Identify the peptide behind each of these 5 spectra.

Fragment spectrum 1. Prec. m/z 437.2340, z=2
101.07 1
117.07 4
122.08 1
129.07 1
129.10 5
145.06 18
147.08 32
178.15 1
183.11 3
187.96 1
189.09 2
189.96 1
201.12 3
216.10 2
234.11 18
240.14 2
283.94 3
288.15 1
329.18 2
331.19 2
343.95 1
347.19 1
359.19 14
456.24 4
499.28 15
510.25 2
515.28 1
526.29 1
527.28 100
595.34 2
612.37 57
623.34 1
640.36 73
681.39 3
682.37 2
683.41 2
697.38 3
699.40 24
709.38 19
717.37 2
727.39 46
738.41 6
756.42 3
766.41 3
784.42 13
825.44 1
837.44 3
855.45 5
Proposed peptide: RMAPALSGA
Match confidence: 0.99
PTMs: none | Measured neutral mass: 872.453 Da
Matched peaks:
147.08,y2
234.11,y3
347.19,y4
515.28,y6
288.15,b2
359.19,b3
456.24,b4
527.28,b5
640.36,b6
727.39,b7
784.42,b8
129.07,y2-18
216.10,y3-18
329.18,y4-18
510.25,b5-17
623.34,b6-17
709.38,b7-18
766.41,b8-18
331.19,a3
499.28,a5
612.37,a6
699.40,a7
756.42,a8
117.07,internal SG-28
145.06,internal SG
183.11,internal LS-18
201.12,internal LS
240.14,internal APA

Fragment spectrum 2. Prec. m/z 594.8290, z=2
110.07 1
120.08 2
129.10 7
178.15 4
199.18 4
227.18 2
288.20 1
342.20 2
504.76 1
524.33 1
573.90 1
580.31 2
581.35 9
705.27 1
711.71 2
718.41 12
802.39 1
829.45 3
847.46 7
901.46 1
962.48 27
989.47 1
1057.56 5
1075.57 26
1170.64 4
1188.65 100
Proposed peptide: LLDEHGHVRI
Match confidence: 0.99
PTMs: none | Measured neutral mass: 1187.643 Da
Matched peaks:
288.20,y2
524.33,y4
581.35,y5
718.41,y6
847.46,y7
962.48,y8
1075.57,y9
227.18,b2
342.20,b3
802.39,b7
901.46,b8
1057.56,b9
829.45,y7-18
199.18,a2
1188.65,prec
110.07,immonium H

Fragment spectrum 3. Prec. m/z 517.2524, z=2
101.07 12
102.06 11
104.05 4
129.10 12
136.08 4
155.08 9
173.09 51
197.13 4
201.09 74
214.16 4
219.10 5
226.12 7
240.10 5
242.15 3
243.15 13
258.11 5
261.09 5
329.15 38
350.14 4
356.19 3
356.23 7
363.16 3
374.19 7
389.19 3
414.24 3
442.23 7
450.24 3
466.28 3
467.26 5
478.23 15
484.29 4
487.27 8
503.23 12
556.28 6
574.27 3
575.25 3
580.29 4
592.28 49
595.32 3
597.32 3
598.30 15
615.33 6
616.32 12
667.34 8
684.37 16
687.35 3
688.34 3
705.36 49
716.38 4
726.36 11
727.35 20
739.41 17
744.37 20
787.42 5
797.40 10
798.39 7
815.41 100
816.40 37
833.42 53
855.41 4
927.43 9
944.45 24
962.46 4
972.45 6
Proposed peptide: AEQINKMEA
Match confidence: 0.99
PTMs: none | Measured neutral mass: 1032.490 Da
Matched peaks:
219.10,y2
350.14,y3
478.23,y4
592.28,y5
705.36,y6
833.42,y7
962.46,y8
201.09,b2
329.15,b3
442.23,b4
556.28,b5
684.37,b6
815.41,b7
944.45,b8
574.27,y5-18
575.25,y5-17
687.35,y6-18
688.34,y6-17
816.40,y7-17
667.34,b6-17
797.40,b7-18
798.39,b7-17
927.43,b8-17
173.09,a2
414.24,a4
787.42,a7
214.16,internal QI-28
240.10,internal EQ-18
242.15,internal QI
243.15,internal NK
258.11,internal EQ
261.09,internal ME
356.19,internal QIN
356.23,internal INK
374.19,internal NKM
389.19,internal KME
484.29,internal QINK
487.27,internal INKM
503.23,internal NKME
101.07,immonium Q
102.06,immonium E
104.05,immonium M

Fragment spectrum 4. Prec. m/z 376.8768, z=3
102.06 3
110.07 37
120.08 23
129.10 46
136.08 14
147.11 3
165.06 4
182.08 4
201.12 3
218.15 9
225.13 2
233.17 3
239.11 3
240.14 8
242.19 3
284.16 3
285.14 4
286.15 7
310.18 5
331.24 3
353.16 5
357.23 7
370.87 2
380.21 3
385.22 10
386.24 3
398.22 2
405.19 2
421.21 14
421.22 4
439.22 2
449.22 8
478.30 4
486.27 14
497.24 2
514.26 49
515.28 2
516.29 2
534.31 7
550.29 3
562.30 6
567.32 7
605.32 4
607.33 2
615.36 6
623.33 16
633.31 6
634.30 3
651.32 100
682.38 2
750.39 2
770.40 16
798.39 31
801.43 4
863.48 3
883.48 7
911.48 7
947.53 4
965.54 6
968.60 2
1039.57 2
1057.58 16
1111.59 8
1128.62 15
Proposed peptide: REVEHFLKA
Match confidence: 0.99
PTMs: none | Measured neutral mass: 1127.609 Da
Matched peaks:
218.15,y2
331.24,y3
478.30,y4
615.36,y5
286.15,b2
385.22,b3
514.26,b4
651.32,b5
798.39,b6
911.48,b7
1039.57,b8
201.12,y2-17
497.24,b4-17
633.31,b5-18
634.30,b5-17
357.23,a3
486.27,a4
623.33,a5
770.40,a6
883.48,a7
370.87,prec-18(3+)
1128.62,prec
242.19,internal LK
285.14,internal HF
398.22,internal HFL
102.06,immonium E
110.07,immonium H
120.08,immonium F

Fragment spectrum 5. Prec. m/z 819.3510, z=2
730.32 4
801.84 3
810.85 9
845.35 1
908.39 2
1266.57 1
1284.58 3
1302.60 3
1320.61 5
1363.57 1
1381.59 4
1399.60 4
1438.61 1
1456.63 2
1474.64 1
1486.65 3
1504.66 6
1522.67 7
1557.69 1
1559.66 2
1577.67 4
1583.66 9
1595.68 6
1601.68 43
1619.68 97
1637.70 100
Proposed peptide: DSDRYRDGYRDGY
Match confidence: 0.99
PTMs: none | Measured neutral mass: 1636.687 Da
Matched peaks:
730.32,y6
845.35,y7
1320.61,y10
1522.67,y12
908.39,b7
1284.58,b10
1399.60,b11
1456.63,b12
1302.60,y10-18
1504.66,y12-18
1266.57,b10-18
1381.59,b11-18
1438.61,b12-18
810.85,prec-17(2+)
1637.70,prec

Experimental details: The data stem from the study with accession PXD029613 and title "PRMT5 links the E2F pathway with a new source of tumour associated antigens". Biological source: Homo sapiens. The spectra come from peptides that were not subjected to protease digestion. Instrument: Orbitrap Fusion Lumos.